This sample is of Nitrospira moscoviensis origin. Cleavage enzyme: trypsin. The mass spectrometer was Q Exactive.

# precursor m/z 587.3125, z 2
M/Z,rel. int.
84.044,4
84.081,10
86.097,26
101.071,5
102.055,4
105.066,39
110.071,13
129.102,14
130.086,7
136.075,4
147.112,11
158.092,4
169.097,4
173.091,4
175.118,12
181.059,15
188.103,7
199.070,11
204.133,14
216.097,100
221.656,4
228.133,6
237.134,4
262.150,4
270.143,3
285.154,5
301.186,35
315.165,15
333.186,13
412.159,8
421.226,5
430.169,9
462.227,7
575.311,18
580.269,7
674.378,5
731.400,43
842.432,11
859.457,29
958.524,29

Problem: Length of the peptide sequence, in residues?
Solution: It has 11 residues.

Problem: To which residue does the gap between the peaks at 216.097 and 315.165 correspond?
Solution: The peaks are 99.068 apart, matching valine (V) with residue mass 99.068.

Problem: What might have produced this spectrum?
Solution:
- SQVQGVLEASR: confident, 99%

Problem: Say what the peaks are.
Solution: E-H2O immonium = 84.044; L/I immonium = 86.097; Q immonium = 101.071; E immonium = 102.055; y1-NH3 = 158.092; y1 = 175.118; a2 = 188.103; b2-NH3 = 199.070; b2 = 216.097; int(QV) = 228.133; y2 = 262.150; int(VQG) = 285.154; b3 = 315.165; y3 = 333.186; y8-H2O 2+ = 421.226; y4 = 462.227; y5 = 575.311; y6 = 674.378; y7 = 731.400; y8-NH3 = 842.432; y8 = 859.457; y9 = 958.524

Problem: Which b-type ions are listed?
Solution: b2 and b3.

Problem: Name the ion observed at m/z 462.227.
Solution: m/z 462.227 is due to y4, that is, the last 4 residues (EASR), charge 1+.

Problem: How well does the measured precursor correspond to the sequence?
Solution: The theoretical m/z is 587.3148, which gives an error of -3.8 ppm.